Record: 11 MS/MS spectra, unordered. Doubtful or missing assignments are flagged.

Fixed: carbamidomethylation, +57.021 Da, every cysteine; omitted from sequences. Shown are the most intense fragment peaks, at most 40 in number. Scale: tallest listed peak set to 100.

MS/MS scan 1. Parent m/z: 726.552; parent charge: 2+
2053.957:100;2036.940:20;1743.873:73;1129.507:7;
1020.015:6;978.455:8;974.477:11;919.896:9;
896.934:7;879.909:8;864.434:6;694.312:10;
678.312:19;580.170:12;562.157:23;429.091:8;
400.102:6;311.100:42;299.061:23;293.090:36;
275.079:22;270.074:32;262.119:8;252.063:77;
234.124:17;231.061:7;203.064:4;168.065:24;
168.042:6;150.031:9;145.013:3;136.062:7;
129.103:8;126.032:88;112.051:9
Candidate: none found

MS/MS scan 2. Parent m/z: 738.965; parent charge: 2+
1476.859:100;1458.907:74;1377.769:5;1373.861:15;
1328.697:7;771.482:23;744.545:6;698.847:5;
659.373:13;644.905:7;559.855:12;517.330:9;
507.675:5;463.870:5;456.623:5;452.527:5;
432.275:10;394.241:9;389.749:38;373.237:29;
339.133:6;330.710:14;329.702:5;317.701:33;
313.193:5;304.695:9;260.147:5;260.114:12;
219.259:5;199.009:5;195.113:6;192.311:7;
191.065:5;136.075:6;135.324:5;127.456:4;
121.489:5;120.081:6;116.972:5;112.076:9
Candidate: unidentified

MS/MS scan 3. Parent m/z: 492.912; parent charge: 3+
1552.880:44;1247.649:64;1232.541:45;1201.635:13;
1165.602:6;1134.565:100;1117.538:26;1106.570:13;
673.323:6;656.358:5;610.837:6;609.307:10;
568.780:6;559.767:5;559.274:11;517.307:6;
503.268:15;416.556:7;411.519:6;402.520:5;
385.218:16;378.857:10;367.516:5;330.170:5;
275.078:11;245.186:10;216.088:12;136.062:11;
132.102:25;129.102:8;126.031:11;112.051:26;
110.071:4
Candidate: no confident match

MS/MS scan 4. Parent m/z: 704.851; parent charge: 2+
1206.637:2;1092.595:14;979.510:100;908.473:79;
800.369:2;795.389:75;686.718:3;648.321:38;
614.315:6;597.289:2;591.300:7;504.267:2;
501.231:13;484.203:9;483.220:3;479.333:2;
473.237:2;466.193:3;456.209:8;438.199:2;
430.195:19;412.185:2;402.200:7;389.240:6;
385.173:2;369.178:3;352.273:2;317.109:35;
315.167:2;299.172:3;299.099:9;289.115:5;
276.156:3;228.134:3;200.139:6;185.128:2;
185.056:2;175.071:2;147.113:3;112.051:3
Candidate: DSNLALFGSDLEK (secure, 99%)
Intensity explained: 94%
Annotated peaks:
y1: 147.11
a2: 175.07
b2-H2O: 185.06
internal LA: 185.13
internal NL-CO: 200.14
internal NL: 228.13
y2: 276.16
a3: 289.12
b3-H2O: 299.10
internal NLA: 299.17
internal SNL: 315.17
b3: 317.11
y3: 389.24
a4: 402.20
b4-H2O: 412.19
b4: 430.20
a5: 473.24
b5-H2O: 483.22
b5-NH3: 484.20
b5: 501.23
y4: 504.27
y5: 591.30
b6-NH3: 597.29
b6: 614.32
y6: 648.32
y7: 795.39
y8: 908.47
y9: 979.51
y10: 1092.60
y11: 1206.64

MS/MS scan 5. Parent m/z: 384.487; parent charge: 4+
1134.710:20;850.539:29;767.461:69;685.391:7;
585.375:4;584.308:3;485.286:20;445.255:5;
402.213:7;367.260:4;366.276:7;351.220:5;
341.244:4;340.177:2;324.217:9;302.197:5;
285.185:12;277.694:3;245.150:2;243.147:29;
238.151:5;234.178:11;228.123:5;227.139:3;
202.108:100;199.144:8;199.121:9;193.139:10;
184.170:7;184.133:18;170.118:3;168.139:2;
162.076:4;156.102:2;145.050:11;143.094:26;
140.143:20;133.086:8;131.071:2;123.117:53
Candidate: unassigned

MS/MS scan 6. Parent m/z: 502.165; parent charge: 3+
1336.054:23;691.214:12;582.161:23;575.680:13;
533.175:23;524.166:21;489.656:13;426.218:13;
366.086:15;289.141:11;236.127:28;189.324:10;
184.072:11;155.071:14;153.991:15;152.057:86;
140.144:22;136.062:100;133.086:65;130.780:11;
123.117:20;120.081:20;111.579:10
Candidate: not identified

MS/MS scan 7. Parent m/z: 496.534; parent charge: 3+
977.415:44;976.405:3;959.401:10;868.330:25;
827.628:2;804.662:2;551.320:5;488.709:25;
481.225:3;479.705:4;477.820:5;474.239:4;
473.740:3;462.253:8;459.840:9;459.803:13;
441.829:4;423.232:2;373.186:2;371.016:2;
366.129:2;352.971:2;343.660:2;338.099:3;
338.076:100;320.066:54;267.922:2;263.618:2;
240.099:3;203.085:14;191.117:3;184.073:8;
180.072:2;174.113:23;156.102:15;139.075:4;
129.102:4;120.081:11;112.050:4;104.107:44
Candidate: none found

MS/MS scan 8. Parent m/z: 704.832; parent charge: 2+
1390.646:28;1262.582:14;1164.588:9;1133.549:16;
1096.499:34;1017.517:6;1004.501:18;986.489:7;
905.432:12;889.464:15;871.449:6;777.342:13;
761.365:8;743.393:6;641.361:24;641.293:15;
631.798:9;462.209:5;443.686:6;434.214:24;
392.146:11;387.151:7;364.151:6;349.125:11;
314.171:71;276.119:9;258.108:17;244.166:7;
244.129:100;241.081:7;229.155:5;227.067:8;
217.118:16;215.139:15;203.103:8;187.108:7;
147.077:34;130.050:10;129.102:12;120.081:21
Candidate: unassigned

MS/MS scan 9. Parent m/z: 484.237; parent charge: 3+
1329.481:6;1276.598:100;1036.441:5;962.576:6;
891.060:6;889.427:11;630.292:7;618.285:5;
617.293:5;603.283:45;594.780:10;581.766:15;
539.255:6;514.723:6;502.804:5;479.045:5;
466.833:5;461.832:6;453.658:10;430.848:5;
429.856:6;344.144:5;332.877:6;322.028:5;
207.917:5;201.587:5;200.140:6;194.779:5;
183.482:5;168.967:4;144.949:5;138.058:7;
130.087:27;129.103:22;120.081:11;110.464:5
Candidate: unidentified

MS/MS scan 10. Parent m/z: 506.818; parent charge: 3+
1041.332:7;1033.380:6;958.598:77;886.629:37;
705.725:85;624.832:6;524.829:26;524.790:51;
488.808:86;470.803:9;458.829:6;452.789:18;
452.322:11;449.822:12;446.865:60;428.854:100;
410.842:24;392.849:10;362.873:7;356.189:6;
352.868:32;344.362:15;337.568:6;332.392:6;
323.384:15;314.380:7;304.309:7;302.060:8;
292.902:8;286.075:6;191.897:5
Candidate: no peptide assigned

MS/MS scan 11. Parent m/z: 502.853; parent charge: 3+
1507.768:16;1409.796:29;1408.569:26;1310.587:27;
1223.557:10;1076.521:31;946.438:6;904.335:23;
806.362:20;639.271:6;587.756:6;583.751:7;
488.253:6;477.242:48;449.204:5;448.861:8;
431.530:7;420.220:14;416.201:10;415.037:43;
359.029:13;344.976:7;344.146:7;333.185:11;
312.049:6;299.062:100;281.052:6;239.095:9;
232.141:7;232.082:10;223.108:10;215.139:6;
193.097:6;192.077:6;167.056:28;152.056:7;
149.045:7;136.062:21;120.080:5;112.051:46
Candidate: SM[Oxidation]S[Phospho]RTGS[Phospho]FGSTGR (uncertain, 50%); else SM[Oxidation]SRT[Phospho]GS[Phospho]FGSTGR (outside chance, 15%); else S[Phospho]M[Oxidation]SRTGS[Phospho]FGSTGR (outside chance, 10%); else SM[Oxidation]S[Phospho]RT[Phospho]GSFGSTGR (outside chance, 10%)
The doubt is over which residue is modified.
Annotated peaks for the leading candidate:
imm. F: 120.08
y2: 232.14
y3: 333.19
y4: 420.22
y5: 477.24
y11-H3PO4++: 587.76

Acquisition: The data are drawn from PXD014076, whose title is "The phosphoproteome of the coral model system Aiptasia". The material is from Exaiptasia diaphana. Urea lysis, FASP trypsin/Lys-C digestion, high pH reversed-phase fractionation, TiO2 phosphopeptide enrichment, nanoLC on C18 with Q Exactive HF (DDA) or Orbitrap Fusion Lumos (DIA). Peptides were produced with trypsin as the protease. These are deconvoluted peaks, so an ion of higher charge, the precursor included, can appear at its 1+ m/z.